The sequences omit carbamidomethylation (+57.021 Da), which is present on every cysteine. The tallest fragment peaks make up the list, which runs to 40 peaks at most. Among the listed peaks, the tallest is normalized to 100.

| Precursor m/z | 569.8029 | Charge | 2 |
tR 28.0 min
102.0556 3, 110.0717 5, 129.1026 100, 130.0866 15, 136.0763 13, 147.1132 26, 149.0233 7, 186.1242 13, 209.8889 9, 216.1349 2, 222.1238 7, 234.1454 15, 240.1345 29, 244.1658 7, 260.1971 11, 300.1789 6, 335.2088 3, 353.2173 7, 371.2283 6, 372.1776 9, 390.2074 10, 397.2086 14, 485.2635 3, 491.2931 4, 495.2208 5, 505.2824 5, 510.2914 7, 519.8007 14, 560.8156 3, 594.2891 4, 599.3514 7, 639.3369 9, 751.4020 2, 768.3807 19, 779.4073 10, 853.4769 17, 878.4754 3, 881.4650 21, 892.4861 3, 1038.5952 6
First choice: EKIEEIYSK
Match confidence: 65%
Other contenders: EKLEEIYSK (confidence 30%)
These differ only by I and L, which have the same mass.
Neutral mass: 1137.591 Da
Marked peaks for the leading candidate:
- 129.1026: y1-H2O+
- 240.1345: b2-H2O+
- 147.1132: y1+
- 881.4650: y7+
- 768.3807: y6+
- 234.1454: y2+
- 130.0866: y1-NH3+
- 397.2086: y3+
- 136.0763: imm. Y
- 372.1776: int. IEE
- 639.3369: y5+
- 510.2914: y4+
- 353.2173: b3-H2O+
- 371.2283: b3+
- 505.2824: y8++
- 102.0556: a1+
- 485.2635: int. IEEI
- 216.1349: y2-H2O+
Looks chimeric with: VGKDELHVLK (2+, m/z 569.33): y2+ 260.1971, b7+ 779.4073, y7+ 853.4769, b8+ 878.4754, y9+ 1038.5952

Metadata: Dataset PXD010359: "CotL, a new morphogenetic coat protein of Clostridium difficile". This sample is of Clostridioides difficile 630 origin. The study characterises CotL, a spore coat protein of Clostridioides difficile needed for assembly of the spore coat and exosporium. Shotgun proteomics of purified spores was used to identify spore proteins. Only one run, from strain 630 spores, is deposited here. Sample details: strain: 630; material: spores; extract: total spore proteins, urea 8 M. Enzyme used for proteolysis: trypsin. The fragmentation method was HCD, and the measurements were made on Q Exactive HF.